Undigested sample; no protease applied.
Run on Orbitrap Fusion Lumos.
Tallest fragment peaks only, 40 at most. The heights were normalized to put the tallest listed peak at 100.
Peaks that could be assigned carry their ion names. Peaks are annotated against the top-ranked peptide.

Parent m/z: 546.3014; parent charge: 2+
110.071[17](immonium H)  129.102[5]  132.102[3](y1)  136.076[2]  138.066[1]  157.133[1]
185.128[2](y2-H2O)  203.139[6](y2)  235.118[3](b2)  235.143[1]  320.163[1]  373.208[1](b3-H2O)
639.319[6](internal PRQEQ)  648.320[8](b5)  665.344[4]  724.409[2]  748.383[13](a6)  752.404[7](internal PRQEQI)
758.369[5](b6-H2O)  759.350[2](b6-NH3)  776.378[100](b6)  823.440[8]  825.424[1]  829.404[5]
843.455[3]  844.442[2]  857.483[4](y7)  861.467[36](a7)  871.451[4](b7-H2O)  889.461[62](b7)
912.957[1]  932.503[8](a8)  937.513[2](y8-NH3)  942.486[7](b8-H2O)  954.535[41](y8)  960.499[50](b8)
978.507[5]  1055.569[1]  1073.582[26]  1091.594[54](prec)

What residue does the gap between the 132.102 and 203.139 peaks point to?
Subtraction gives 71.037, which matches the residue mass of alanine (A) (71.037).

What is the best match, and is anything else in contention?
  HPRQEQIAL, very strong, 99%

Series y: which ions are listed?
y1, y2, y7 and y8.

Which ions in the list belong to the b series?
b2, b5, b6, b7 and b8.

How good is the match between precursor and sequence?
The deviation from the calculated m/z of 546.3014 is -0.1 ppm.